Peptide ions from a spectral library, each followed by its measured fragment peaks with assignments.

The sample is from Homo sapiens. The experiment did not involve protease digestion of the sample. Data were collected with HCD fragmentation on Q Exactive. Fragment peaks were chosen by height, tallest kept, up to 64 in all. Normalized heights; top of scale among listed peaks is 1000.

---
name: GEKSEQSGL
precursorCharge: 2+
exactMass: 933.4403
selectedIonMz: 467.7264
x: [70.0661, 72.0816, 74.0610, 84.0451, 84.0815, 86.0971, 101.0714, 102.0554, 104.0711, 110.0716, 118.0865, 122.0813, 129.1025, 132.1021, 134.0813, 136.0756, 141.0660, 143.1181, 145.0610, 159.0766, 166.0533, 171.1126, 173.0920, 187.0715, 189.1235, 201.0869, 203.0662, 217.0823, 245.0957, 258.1445, 265.1197, 274.1484, 276.1561, 303.2022, 345.1400, 364.6642, 373.1899, 386.2038, 393.1749, 402.1995, 435.2524, 435.7378, 450.2230, 458.7287, 483.2923, 484.9014, 513.2335, 531.2410, 547.2918, 548.2756, 560.2672, 617.2897, 642.2753, 659.2987, 728.3242, 734.3864, 746.3297, 748.3835, 749.3538, 768.3200, 769.4225, 785.3448, 786.3305, 803.3559]
rel: [71, 188, 46, 155, 228, 1000, 126, 212, 128, 80, 63, 144, 580, 922, 53, 75, 292, 276, 184, 630, 503, 86, 157, 600, 716, 106, 56, 97, 46, 62, 60, 87, 221, 88, 49, 86, 110, 60, 74, 80, 94, 64, 56, 49, 47, 90, 87, 102, 360, 70, 69, 88, 74, 172, 62, 99, 158, 292, 203, 51, 50, 83, 94, 198]
label: [null, null, null, "Imm-E-H2O", "Imm-K-NH3", "Imm-L/I", "Imm-Q", "Imm-E", null, null, null, null, null, "y1", null, null, null, null, "internal-SG", "a2", null, "y2-H2O", null, "b2", "y2", null, null, "internal-SE", null, "y3-H2O", null, null, "y3", null, "internal-SEQ", "b7-H2O²⁺", null, "y4-H2O", "b8-H2O²⁺", "b4", null, null, null, null, null, null, "b5-H2O", "b5", null, null, null, null, "b6-NH3", "b6", "b7-H2O", null, "b7", "y7", null, null, null, "b8-H2O", "b8-NH3", "b8"]
Posterior probability: 0.99

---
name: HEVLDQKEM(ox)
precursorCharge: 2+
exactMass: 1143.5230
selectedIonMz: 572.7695
x: [84.0451, 84.0815, 86.0971, 97.0723, 101.0715, 102.0555, 104.0710, 110.0717, 122.0815, 129.1025, 132.1018, 134.0812, 136.0758, 138.0663, 141.0655, 159.0765, 166.0532, 187.0712, 195.1125, 203.1025, 213.0873, 215.1398, 229.1176, 231.0975, 239.1141, 240.1342, 249.0984, 267.1088, 277.0854, 295.0950, 348.1664, 366.1766, 410.2018, 423.1917, 451.2604, 479.2631, 481.2407, 490.2458, 498.2598, 516.2696, 516.7518, 534.2258, 536.3176, 540.2828, 540.7702, 551.2512, 554.7616, 555.2531, 563.3268, 563.7482, 564.3185, 564.7832, 594.2878, 666.2727, 713.3829, 722.3474, 779.3638, 780.3546, 850.4468, 878.4285, 959.3757, 961.4693, 989.4529, 1007.4737]
rel: [85, 165, 345, 99, 59, 101, 176, 1000, 203, 449, 85, 88, 65, 91, 62, 98, 220, 105, 64, 62, 110, 103, 59, 91, 241, 125, 182, 919, 217, 102, 200, 271, 74, 143, 88, 110, 134, 191, 63, 67, 77, 85, 76, 80, 255, 212, 58, 66, 141, 187, 78, 107, 316, 156, 99, 220, 219, 70, 120, 462, 81, 60, 65, 199]
label: ["Imm-E-H2O", "Imm-K-NH3", "Imm-L/I", null, "Imm-Q", "Imm-E", null, "Imm-H", null, null, null, null, null, null, null, null, "y1", null, null, null, null, null, "internal-EV", "y2-CH4SO", "a2", "b4²⁺", "b2-H2O", "b2", "y2-H2O", "y2", "b3-H2O", "b3", null, "y3", null, "b4", "b8-H2O²⁺", "b8²⁺", null, null, null, "y4-NH3", null, null, "precursor-CH4SO²⁺", "y4", null, null, null, null, null, null, "b5", "y5", null, "b6", "y6", null, "b7", "y7", null, "b8-H2O", "y8-H2O", "y8"]
Posterior probability: 0.99

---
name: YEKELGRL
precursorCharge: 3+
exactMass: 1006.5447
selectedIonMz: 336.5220
x: [70.0659, 72.0815, 73.0655, 74.0608, 84.0450, 84.0814, 86.0970, 87.0447, 89.0603, 99.0447, 101.0603, 102.0554, 104.0711, 110.0717, 117.5707, 119.0494, 120.0808, 122.0548, 122.0814, 123.1170, 129.1024, 132.1019, 133.0860, 136.0758, 143.1180, 146.0813, 147.0441, 147.1017, 149.0810, 155.0700, 162.0985, 166.0867, 169.0855, 171.1010, 171.1130, 173.0809, 202.1068, 208.1441, 222.1235, 232.1406, 240.1339, 245.1376, 265.1182, 281.1693, 285.6849, 287.1738, 318.1753, 345.2243, 349.7141, 357.2017, 358.2270, 369.1765, 385.2276, 387.1874, 404.7364, 413.7426, 422.7484, 429.2531, 437.2698, 454.2643, 458.3087, 550.2484, 569.3395, 587.3513]
rel: [81, 161, 51, 33, 51, 153, 486, 90, 162, 48, 55, 71, 166, 39, 50, 101, 43, 158, 376, 74, 402, 65, 119, 1000, 128, 35, 191, 166, 36, 30, 31, 40, 38, 33, 108, 63, 39, 30, 29, 70, 186, 70, 53, 30, 29, 63, 40, 435, 48, 52, 78, 61, 30, 30, 70, 302, 100, 46, 33, 29, 195, 46, 56, 274]
label: [null, null, null, null, "Imm-E-H2O", "Imm-K-NH3", "Imm-L/I", null, null, null, null, "Imm-E", null, null, null, null, null, null, null, null, null, "y1", null, "Imm-Y", "internal-LG-CO", null, null, null, null, null, null, null, null, null, "internal-LG", null, null, null, null, null, null, null, "a2", null, null, null, null, "y3", "y6-NH3²⁺", null, "y6²⁺", "internal-EKE-H2O", null, "internal-EKE", null, "y7-H2O²⁺", "y7²⁺", null, null, null, "y4", "b4", "y5-H2O", "y5"]
Posterior probability: 0.99

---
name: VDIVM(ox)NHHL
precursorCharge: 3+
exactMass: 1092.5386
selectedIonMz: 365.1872
x: [84.0450, 84.0814, 86.0606, 86.0970, 102.0554, 104.0710, 110.0716, 120.0810, 122.0813, 129.1023, 132.1019, 147.1016, 159.0763, 169.0971, 185.1648, 187.1080, 199.1803, 201.1236, 203.1026, 215.1032, 229.1183, 231.0974, 269.1603, 291.0845, 316.1499, 320.5424, 334.1533, 337.5593, 344.1823, 346.2274, 351.6874, 352.2340, 352.5629, 358.2376, 378.7799, 379.2814, 383.6862, 416.3042, 417.3002, 430.2365, 434.2961, 434.7982, 437.7871, 440.2312, 471.3072, 473.2250, 479.8104, 480.3112, 493.8278, 494.3267, 497.7386, 520.2577, 529.3828, 530.3850, 603.2992, 642.4642, 643.4683, 667.2982, 702.3661, 755.5503, 756.5525, 757.5543, 766.3666, 868.5806]
rel: [72, 62, 44, 1000, 56, 351, 55, 108, 115, 134, 143, 36, 39, 48, 61, 55, 30, 354, 156, 37, 134, 225, 60, 31, 53, 39, 32, 37, 51, 49, 57, 59, 93, 711, 58, 98, 140, 48, 58, 34, 38, 78, 34, 36, 48, 37, 52, 206, 51, 293, 68, 41, 108, 161, 65, 70, 150, 136, 56, 48, 128, 214, 126, 36]
label: [null, null, null, "Imm-L/I", null, null, "Imm-H", null, null, null, "y1", null, null, null, null, "a2", null, null, null, "b2", null, null, "y2", null, null, null, "y5²⁺", null, null, null, "y6-CH4SO²⁺", null, null, null, null, null, "y6²⁺", null, null, null, null, null, null, "y7²⁺", null, null, null, null, null, null, "y8²⁺", "y4", null, null, "y5-CH4SO", null, null, "y5", "y6-CH4SO", null, null, null, "y6", null]
Posterior probability: 0.99